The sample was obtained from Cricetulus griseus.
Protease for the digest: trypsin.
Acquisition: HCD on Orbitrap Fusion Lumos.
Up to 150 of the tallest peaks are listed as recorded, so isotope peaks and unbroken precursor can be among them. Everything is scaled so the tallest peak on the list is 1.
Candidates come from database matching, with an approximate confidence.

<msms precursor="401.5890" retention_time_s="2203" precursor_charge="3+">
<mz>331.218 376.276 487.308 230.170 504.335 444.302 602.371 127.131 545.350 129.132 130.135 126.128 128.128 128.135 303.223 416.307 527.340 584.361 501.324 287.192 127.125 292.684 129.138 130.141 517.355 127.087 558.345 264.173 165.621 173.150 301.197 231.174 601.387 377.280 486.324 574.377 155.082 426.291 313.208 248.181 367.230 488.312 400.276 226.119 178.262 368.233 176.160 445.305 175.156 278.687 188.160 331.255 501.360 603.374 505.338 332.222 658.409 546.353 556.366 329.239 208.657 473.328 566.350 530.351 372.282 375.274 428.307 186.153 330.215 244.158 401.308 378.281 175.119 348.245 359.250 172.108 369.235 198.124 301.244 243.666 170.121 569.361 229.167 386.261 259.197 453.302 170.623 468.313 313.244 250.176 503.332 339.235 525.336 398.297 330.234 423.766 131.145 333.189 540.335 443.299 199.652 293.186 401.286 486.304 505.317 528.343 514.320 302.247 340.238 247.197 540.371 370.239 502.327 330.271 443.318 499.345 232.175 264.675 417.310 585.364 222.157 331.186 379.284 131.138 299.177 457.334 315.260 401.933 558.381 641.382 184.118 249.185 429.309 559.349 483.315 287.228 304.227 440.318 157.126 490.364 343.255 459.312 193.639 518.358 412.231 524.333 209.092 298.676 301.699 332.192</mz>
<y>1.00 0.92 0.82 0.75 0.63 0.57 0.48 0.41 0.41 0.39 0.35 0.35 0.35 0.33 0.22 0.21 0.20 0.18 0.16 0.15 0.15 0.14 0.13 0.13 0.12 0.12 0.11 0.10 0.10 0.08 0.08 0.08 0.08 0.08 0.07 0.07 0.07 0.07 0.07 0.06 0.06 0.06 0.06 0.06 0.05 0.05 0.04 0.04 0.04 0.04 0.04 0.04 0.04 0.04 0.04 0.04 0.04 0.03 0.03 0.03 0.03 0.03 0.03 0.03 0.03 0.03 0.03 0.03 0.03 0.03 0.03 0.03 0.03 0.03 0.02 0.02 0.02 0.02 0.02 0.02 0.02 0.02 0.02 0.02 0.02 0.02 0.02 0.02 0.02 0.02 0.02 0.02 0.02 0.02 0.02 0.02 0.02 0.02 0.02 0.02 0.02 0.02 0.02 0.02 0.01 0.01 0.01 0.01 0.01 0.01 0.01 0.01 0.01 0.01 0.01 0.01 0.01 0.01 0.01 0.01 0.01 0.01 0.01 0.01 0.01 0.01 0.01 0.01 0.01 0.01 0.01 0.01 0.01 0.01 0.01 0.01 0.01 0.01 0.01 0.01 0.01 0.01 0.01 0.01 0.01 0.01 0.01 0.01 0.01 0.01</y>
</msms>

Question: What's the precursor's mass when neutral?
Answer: The neutral mass is 1201.745 Da, from (m/z − 1.00728) × 3.

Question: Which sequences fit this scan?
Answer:
1) [+229.1629]-TLTGPQK[+229.1629] (probable)

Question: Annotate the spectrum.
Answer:
y1: 376.28
y2: 504.34
y3: 601.39
y3(2+): 301.20
y4: 658.41
b1: 331.22
b2: 444.30
b3: 545.35
b4: 602.37
y1-17: 359.25
y2-18: 486.32
y2-17: 487.31
y2-17(2+): 244.16
y3-17(2+): 292.68
y4-17: 641.38
b2-18: 426.29
b3-18: 527.34
b4-18: 584.36
a1: 303.22
a2: 416.31
a3: 517.36
a4: 574.38
int. GP-28: 127.09
int. GP: 155.08
int. PQ-28: 198.12
int. PQ: 226.12
tag ion: 230.17
tag reporter: 126.13
tag reporter: 127.13
tag reporter: 127.13
tag reporter: 128.13
tag reporter: 128.14
tag reporter: 129.13
tag reporter: 129.14
tag reporter: 130.14
tag reporter: 130.14
tag reporter: 131.14
tag reporter: 131.15
tag ion+i: 231.17
tag ion+2i: 232.18
y3-17(2+)+i: 293.19
y3(2+)+i: 301.70
a1+i: 304.23
b1+i: 332.22
y1+i: 377.28
y1+2i: 378.28
y1+3i: 379.28
a2+i: 417.31
b2+i: 445.31
y2-17+i: 488.31
y2+i: 505.34
a3+i: 518.36
b3-18+i: 528.34
b3+i: 546.35
b4-18+i: 585.36
b4+i: 603.37

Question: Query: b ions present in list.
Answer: b1, b2, b3 and b4.

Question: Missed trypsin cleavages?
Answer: Missed cleavages: none.

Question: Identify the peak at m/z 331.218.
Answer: m/z 331.218 is assigned as b1, that is, the first residue (T), charge 1+.